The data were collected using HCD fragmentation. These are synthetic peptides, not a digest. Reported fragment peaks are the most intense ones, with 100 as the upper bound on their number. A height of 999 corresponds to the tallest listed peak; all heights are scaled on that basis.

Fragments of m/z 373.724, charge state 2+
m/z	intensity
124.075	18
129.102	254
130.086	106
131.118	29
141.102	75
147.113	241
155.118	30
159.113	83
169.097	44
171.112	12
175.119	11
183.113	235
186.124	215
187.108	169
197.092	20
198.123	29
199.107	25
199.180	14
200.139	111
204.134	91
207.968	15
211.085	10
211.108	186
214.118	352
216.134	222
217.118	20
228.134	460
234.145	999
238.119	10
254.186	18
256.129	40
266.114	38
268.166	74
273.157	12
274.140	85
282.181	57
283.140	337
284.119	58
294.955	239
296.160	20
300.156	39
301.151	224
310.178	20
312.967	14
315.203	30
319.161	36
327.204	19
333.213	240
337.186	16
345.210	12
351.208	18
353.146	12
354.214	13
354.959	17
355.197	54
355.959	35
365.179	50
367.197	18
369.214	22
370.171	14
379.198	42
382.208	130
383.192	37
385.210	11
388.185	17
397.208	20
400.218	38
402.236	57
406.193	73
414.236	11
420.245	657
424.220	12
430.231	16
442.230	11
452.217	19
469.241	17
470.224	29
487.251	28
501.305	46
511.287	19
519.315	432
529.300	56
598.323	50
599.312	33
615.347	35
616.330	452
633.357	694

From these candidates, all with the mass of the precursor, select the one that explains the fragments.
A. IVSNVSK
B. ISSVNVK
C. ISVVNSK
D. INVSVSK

D

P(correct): 0.99
Matched peaks: 129.102 = y1-H2O+, 130.086 = y1-NH3+, 147.113 = y1+, 159.113 = int(VS-CO), 169.097 = int(VS-H2O), 186.124 = int(NV-CO), 187.108 = int(VS), 200.139 = a2+, 211.108 = b2-NH3+, 214.118 = int(NV), 216.134 = y2-H2O+, 217.118 = y2-NH3+, 228.134 = b2+, 234.145 = y2+, 256.129 = int(SVS-H2O), 274.140 = int(SVS), 283.140 = int(NVS-H2O), 301.151 = int(NVS), 310.178 = b3-NH3+, 315.203 = y3-H2O+, 327.204 = b3+, 333.213 = y3+, 397.208 = b4-NH3+, 400.218 = int(NVSV), 402.236 = y4-H2O+, 414.236 = b4+, 420.245 = y4+, 501.305 = y5-H2O+, 519.315 = y5+, 615.347 = y6-H2O+, 616.330 = y6-NH3+, 633.357 = y6+